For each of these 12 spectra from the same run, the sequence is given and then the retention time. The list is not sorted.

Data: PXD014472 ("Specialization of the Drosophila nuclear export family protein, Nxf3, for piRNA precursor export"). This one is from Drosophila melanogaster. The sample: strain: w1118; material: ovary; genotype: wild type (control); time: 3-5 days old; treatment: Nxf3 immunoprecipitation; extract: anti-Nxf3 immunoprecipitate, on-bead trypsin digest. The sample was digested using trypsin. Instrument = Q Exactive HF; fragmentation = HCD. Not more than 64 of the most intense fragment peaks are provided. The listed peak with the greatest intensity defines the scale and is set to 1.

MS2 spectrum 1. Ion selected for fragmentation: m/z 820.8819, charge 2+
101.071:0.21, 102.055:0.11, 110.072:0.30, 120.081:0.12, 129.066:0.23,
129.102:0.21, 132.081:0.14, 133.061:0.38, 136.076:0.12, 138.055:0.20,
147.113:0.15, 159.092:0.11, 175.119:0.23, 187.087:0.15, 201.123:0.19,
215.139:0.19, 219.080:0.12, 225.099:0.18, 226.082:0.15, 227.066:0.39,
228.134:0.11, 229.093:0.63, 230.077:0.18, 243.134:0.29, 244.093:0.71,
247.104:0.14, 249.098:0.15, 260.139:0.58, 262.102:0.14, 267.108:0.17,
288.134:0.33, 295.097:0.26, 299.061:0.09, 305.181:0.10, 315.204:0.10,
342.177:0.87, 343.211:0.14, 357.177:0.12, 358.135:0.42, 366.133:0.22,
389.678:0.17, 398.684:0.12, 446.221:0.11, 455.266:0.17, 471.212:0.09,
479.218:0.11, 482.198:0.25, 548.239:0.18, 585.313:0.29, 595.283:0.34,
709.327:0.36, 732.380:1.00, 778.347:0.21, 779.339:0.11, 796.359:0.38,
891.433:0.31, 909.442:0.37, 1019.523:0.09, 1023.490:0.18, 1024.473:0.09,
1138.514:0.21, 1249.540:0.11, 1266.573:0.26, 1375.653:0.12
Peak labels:
mz,ion
133.061,y1
262.102,y2
225.099,b2
482.198,b4
595.283,b5
709.327,b6
796.359,b7
398.684,b7^2
909.442,b8
1023.490,b9
1138.514,b10
1266.573,b11
244.093,y2-18
357.177,y3-18
778.347,b7-18
779.339,b7-17
389.678,b7-18^2
891.433,b8-18
446.221,b8-18^2
1249.540,b11-17
358.135,internal-NDQ
101.071,imm(Q)
102.055,imm(E)
110.072,imm(H)
Ranked matches: {"HSQELNSINDQLEN": "99%"}
RT (min): 34.1

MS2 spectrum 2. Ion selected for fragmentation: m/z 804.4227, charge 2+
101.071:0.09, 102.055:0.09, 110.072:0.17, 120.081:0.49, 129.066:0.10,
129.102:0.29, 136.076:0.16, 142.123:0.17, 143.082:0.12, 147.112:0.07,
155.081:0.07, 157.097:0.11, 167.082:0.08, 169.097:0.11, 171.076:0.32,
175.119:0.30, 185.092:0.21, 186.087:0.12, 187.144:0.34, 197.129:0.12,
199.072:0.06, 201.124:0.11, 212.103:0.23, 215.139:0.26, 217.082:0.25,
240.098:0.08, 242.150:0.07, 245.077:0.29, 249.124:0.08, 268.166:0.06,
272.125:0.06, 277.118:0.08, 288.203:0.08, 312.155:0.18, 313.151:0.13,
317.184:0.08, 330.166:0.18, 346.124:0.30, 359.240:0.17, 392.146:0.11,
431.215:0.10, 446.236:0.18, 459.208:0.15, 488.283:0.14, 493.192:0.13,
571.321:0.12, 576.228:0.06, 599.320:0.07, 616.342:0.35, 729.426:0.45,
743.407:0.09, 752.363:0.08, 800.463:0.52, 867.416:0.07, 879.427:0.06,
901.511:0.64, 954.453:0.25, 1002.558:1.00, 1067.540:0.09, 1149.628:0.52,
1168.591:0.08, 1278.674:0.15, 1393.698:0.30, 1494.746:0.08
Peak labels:
mz,ion
175.119,y1
288.203,y2
359.240,y3
488.283,y4
616.342,y5
729.426,y6
800.463,y7
901.511,y8
1002.558,y9
1149.628,y10
1278.674,y11
1393.698,y12
1494.746,y13
215.139,b2
330.166,b3
459.208,b4
599.320,y5-17
197.129,b2-18
312.155,b3-18
187.144,a2
431.215,a4
199.072,internal-TD-18
217.082,internal-TD
242.150,internal-IQ
245.077,internal-DE
249.124,internal-FT
277.118,internal-EF
346.124,internal-TDE
392.146,internal-DEF
493.192,internal-TDEF
101.071,imm(Q)
102.055,imm(E)
120.081,imm(F)
Ranked matches: {"ITDEFTTAIQEALR": "99%"}
RT (min): 67.2

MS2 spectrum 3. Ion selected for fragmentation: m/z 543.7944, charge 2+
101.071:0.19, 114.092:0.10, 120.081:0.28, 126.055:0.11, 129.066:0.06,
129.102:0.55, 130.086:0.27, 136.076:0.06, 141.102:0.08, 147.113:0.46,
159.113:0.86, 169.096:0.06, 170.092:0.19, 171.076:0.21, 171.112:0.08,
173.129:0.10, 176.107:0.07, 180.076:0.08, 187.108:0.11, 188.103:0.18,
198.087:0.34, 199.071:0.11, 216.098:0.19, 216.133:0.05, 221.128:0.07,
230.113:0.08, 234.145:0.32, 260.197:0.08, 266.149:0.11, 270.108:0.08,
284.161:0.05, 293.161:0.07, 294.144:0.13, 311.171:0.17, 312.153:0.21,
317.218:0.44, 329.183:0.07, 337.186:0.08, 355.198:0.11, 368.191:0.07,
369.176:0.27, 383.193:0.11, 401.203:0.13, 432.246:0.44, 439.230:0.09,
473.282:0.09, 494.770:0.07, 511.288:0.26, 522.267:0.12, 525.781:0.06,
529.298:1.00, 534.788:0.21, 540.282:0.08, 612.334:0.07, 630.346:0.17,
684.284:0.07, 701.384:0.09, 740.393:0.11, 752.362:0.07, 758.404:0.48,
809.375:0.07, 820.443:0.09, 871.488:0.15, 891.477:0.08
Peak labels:
mz,ion
147.113,y1
260.197,y2
317.218,y3
432.246,y4
529.298,y5
630.346,y6
701.384,y7
758.404,y8
871.488,y9
216.098,b2
329.183,b3
129.102,y1-18
130.086,y1-17
612.334,y6-18
740.393,y8-18
198.087,b2-18
199.071,b2-17
311.171,b3-18
312.153,b3-17
368.191,b4-18
369.176,b4-17
439.230,b5-18
540.282,b6-18
752.362,b8-18
809.375,b9-18
101.071,a1
188.103,a2
534.788,precursor-18^2
129.066,internal-GA
171.112,internal-LG
230.113,internal-GAT
270.108,internal-PN[+0.9840]G
383.193,internal-PN[+0.9840]GL
Ranked matches: {"QSLGATPN[+0.9840]GLK": "99%"}
RT (min): 26.4

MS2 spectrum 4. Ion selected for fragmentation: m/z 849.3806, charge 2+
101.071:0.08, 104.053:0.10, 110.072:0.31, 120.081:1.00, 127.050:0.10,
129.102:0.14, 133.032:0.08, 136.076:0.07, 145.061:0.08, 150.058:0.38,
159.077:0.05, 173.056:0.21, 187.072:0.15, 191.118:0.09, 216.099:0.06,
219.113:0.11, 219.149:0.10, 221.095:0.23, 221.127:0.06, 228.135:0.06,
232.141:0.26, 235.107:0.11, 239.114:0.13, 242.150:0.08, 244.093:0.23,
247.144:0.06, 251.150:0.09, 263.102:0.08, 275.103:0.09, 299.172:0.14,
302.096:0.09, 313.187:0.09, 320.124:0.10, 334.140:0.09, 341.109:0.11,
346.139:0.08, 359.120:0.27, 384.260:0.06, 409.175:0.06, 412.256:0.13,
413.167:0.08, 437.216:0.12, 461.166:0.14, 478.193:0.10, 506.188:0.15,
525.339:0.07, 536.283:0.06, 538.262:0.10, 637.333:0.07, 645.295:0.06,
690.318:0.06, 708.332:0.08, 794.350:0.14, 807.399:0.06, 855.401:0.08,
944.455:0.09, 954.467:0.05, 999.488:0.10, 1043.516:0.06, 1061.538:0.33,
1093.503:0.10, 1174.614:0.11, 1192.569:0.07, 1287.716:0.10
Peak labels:
mz,ion
150.058,y1
221.095,y2
794.350,y7
1093.503,y10
1192.569,y11
173.056,b2
244.093,b3
359.120,b4
506.188,b5
341.109,b4-18
145.061,a2
216.099,a3
478.193,a5
159.077,internal-DA-28
187.072,internal-DA
191.118,internal-FA-28
219.113,internal-FA
219.149,internal-FV-28
235.107,internal-DF-28
239.114,internal-HT
247.144,internal-FV
251.150,internal-IH
263.102,internal-DF
302.096,internal-DAD
334.140,internal-ADF
437.216,internal-DAIH
104.053,imm(M)
110.072,imm(H)
120.081,imm(F)
Ranked matches: {"GDADFVDAIHTSTFAM": "99%"}
RT (min): 65.4

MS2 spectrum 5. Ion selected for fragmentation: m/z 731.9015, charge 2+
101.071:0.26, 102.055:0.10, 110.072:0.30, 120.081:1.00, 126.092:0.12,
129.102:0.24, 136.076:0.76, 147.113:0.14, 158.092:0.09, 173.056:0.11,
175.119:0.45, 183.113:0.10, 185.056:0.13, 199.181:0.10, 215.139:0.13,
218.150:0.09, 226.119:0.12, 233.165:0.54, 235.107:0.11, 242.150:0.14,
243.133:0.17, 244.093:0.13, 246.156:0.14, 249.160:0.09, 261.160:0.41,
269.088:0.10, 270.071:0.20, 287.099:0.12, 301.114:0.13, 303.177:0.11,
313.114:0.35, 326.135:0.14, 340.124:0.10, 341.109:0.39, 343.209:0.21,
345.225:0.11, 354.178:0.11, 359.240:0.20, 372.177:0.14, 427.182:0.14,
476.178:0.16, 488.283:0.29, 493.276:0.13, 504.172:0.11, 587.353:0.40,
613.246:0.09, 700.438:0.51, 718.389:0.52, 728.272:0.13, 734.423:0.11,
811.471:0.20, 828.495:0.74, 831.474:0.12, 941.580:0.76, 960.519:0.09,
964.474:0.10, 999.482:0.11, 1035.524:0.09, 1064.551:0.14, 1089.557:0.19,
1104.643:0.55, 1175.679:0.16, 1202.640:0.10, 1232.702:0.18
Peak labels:
mz,ion
147.113,y1
218.150,y2
493.276,y5
718.389,y7
831.474,y8
960.519,y9
1089.557,y10
1202.640,y11
261.160,b2
129.102,y1-18
233.165,a2
354.178,internal-PQGA
372.177,internal-IEE
101.071,imm(Q)
102.055,imm(E)
120.081,imm(F)
Ranked matches: {"FLIEELPQGAFAK": "99%"}
RT (min): 60.9

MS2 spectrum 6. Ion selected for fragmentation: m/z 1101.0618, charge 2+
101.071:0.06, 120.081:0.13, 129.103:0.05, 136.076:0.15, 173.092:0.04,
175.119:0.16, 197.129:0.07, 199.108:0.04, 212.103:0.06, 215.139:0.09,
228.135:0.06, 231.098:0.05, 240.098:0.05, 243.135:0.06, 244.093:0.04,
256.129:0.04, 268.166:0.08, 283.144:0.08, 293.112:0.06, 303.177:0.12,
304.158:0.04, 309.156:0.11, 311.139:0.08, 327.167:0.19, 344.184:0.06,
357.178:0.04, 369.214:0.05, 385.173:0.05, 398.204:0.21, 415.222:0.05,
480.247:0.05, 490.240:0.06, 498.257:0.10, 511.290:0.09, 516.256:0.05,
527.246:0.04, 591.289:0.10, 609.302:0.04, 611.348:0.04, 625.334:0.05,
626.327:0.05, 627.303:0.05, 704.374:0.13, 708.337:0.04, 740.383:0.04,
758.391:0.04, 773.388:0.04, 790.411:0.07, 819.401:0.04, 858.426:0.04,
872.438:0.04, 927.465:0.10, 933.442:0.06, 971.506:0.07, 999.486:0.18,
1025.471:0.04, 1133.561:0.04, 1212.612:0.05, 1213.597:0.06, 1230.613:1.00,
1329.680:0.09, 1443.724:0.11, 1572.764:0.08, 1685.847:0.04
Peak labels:
mz,ion
175.119,y1
304.158,y2
490.240,y3
591.289,y4
704.374,y5
819.401,y6
933.442,y7
1133.561,y9
1230.613,y10
1329.680,y11
1443.724,y12
1572.764,y13
1685.847,y14
215.139,b2
758.391,b7
872.438,b8
971.506,b9
1212.612,y10-18
197.129,b2-18
268.166,b3-18
369.214,b4-18
498.257,b5-18
740.383,b7-18
173.092,internal-TA
228.135,internal-LN
231.098,internal-TE
243.135,internal-EL
244.093,internal-EN
344.184,internal-TEL
357.178,internal-LEN
398.204,internal-NVPS
415.222,internal-ATEL
527.246,internal-PSLND
Ranked matches: {"LTATELENVPSLNDITWER": "99%"}
RT (min): 66.7

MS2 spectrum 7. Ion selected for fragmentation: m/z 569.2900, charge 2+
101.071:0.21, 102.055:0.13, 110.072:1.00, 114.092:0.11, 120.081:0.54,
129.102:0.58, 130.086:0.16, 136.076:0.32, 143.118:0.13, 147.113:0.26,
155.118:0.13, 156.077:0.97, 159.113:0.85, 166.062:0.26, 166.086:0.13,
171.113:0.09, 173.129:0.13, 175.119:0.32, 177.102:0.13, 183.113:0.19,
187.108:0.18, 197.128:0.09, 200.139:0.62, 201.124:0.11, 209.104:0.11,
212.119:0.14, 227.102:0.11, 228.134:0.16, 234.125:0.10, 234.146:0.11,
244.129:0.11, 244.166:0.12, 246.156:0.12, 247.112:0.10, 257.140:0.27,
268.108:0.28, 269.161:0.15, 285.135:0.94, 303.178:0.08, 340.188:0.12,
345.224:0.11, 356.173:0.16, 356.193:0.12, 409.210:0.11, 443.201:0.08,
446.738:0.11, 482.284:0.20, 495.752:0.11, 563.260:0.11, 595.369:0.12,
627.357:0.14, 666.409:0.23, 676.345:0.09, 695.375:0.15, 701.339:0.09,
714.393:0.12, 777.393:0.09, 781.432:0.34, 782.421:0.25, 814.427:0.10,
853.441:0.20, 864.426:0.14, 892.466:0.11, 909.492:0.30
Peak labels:
mz,ion
156.077,y1
269.161,y2
356.193,y3
695.375,y6
853.441,y8
495.752,y9^2
285.135,b2
356.173,b3
443.201,b4
257.140,a2
340.188,internal-PEL
102.055,imm(E)
110.072,imm(H)
120.081,imm(F)
Ranked matches: {"FHASPELSLH": "99%"}
RT (min): 33.6

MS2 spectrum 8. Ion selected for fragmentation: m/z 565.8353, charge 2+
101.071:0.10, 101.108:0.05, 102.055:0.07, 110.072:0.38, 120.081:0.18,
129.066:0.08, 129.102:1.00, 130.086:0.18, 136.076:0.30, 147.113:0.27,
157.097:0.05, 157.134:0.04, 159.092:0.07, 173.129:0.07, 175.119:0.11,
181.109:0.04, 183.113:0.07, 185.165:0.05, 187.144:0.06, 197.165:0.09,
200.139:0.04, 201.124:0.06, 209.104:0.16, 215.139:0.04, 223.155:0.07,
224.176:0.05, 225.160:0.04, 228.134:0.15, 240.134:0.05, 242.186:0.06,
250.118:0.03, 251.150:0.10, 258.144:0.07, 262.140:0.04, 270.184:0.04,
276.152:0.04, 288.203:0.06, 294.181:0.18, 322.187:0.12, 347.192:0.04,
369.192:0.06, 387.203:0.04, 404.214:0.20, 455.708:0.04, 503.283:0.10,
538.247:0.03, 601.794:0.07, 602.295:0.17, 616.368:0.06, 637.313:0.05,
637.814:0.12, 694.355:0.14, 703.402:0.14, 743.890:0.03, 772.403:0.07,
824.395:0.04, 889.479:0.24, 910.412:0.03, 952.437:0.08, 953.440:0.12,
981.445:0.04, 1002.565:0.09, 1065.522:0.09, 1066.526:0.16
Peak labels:
mz,ion
147.113,y1
347.192,y3
404.214,y4
503.283,y5
616.368,y6
703.402,y7
889.479,y8
1002.565,y9
242.186,b2
129.102,y1-18
130.086,y1-17
258.144,y2-18
224.176,b2-18
225.160,b2-17
101.108,a1
228.134,internal-VGA
270.184,internal-LVG
369.192,internal-LWS-18
387.203,internal-LWS
102.055,imm(E)
159.092,imm(W)
Ranked matches: {"KLWSLVGAEK": "99%"}
RT (min): 40.4

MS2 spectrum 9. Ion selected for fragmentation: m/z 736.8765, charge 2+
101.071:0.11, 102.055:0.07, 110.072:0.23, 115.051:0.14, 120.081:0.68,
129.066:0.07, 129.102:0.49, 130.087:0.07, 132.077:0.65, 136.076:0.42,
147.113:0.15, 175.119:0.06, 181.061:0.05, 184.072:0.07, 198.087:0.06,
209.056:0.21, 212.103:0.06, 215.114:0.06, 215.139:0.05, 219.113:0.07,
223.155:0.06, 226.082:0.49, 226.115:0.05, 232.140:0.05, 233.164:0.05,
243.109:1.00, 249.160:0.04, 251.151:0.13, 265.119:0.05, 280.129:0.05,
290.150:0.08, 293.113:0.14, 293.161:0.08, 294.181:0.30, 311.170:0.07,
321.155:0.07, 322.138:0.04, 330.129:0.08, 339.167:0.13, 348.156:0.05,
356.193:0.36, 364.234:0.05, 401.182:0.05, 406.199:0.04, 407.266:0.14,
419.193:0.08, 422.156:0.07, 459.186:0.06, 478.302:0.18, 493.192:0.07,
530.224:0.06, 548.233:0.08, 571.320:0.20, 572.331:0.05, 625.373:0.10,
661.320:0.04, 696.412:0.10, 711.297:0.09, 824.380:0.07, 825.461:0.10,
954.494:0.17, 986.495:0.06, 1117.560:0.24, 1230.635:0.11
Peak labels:
mz,ion
147.113,y1
294.181,y2
407.266,y3
478.302,y4
625.373,y5
696.412,y6
954.494,y8
1117.560,y9
1230.635,y10
243.109,b2
356.193,b3
129.102,y1-18
130.087,y1-17
226.082,b2-17
339.167,b3-17
215.114,a2
219.113,internal-AF
265.119,internal-YE-28
290.150,internal-AFA
293.113,internal-YE
330.129,internal-EEA
348.156,internal-EAF
406.199,internal-LYE
419.193,internal-EAFA
422.156,internal-YEE
493.192,internal-YEEA
101.071,imm(Q)
102.055,imm(E)
120.081,imm(F)
136.076,imm(Y)
Ranked matches: {"NQLYEEAFAIFK": "99%"}
RT (min): 69.4

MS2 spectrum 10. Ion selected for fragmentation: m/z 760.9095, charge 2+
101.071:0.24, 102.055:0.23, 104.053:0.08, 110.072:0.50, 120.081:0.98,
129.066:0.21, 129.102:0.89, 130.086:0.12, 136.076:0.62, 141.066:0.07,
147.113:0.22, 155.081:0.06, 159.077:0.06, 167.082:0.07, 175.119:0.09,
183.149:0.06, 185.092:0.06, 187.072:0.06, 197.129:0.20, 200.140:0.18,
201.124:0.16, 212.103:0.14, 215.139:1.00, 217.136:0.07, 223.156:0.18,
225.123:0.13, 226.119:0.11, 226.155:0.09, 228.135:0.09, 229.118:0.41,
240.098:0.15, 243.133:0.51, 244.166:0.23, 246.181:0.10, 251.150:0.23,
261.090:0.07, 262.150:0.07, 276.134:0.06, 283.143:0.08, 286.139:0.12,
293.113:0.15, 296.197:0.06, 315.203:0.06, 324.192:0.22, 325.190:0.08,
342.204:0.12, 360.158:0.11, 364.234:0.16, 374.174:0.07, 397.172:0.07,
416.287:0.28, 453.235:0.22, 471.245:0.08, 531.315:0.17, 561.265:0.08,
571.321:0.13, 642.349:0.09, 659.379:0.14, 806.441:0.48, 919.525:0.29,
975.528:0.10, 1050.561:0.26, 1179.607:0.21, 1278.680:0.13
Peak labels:
mz,ion
147.113,y1
246.181,y2
416.287,y4
531.315,y5
659.379,y6
806.441,y7
919.525,y8
1050.561,y9
1179.607,y10
1278.680,y11
243.133,b2
342.204,b3
471.245,b4
129.102,y1-18
130.086,y1-17
642.349,y6-17
225.123,b2-18
324.192,b3-18
453.235,b4-18
102.055,a1
215.139,a2
201.124,internal-VE-28
229.118,internal-VE
261.090,internal-EM
276.134,internal-FQ
286.139,internal-N[+0.9840]GL
360.158,internal-VEM
374.174,internal-EML
101.071,imm(Q)
104.053,imm(M)
120.081,imm(F)
Ranked matches: {"EIVEMLFQN[+0.9840]GLVK": "99%"}
RT (min): 70.3

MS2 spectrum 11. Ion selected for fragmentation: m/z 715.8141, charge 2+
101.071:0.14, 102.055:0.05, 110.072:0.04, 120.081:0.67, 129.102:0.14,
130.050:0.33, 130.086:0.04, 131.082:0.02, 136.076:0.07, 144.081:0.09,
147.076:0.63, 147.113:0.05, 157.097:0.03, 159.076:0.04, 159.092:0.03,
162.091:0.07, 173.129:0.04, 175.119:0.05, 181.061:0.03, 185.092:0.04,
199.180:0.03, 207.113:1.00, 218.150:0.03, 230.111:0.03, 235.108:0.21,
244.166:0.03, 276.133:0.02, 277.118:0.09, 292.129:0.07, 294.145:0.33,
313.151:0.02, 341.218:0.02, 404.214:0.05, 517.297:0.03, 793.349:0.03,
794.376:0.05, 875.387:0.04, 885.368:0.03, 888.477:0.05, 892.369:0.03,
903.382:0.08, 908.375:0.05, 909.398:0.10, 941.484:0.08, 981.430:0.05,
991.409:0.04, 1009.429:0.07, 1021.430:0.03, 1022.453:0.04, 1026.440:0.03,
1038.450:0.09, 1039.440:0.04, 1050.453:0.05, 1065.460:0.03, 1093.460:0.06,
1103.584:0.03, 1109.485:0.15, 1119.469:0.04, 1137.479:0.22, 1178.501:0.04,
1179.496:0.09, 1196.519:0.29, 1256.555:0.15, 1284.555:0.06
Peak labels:
mz,ion
147.076,y1
294.145,y2
794.376,y6
909.398,y7
1038.450,y8
1196.519,y10
235.108,b2
292.129,b3
793.349,b7
908.375,b8
1009.429,b9
1137.479,b10
1284.555,b11
130.050,y1-17
276.133,y2-18
277.118,y2-17
1021.430,y8-17
1178.501,y10-18
1179.496,y10-17
991.409,b9-18
1119.469,b10-18
207.113,a2
981.430,a9
1109.485,a10
1256.555,a11
131.082,internal-GT-28
159.076,internal-GT
101.071,imm(Q)
102.055,imm(E)
120.081,imm(F)
Ranked matches: {"SFGTEDRDTQFQ": "99%"}
RT (min): 31.4

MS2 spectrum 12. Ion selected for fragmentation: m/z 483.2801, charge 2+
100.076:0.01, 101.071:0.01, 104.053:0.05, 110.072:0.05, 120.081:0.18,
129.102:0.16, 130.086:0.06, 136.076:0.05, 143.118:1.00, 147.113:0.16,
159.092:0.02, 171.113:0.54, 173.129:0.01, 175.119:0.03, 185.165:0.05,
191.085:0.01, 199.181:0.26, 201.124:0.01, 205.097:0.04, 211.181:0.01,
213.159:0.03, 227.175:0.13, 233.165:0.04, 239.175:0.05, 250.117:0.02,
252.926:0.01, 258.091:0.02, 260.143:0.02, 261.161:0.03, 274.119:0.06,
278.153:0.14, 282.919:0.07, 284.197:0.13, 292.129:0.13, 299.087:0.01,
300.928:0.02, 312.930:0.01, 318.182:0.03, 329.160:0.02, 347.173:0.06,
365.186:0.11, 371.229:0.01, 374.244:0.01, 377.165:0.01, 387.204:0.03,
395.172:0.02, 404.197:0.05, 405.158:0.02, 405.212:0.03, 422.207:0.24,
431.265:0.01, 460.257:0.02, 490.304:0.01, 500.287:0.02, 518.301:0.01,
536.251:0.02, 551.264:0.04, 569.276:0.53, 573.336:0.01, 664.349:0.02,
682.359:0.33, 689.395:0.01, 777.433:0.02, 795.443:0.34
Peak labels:
mz,ion
147.113,y1
278.153,y2
365.186,y3
422.207,y4
569.276,y5
682.359,y6
795.443,y7
171.113,b2
284.197,b3
129.102,y1-18
130.086,y1-17
260.143,y2-18
347.173,y3-18
404.197,y4-18
551.264,y5-18
664.349,y6-18
777.433,y7-18
143.118,a2
185.165,internal-VL-28
199.181,internal-LL-28
205.097,internal-FG
213.159,internal-VL
227.175,internal-LL
233.165,internal-LF-28
261.161,internal-LF
274.119,internal-FGS-18
292.129,internal-FGS
318.182,internal-LFG
374.244,internal-LLF
405.212,internal-LFGS
431.265,internal-LLFG
104.053,imm(M)
120.081,imm(F)
Ranked matches: {"AVLLFGSMK": "99%"}
RT (min): 51.1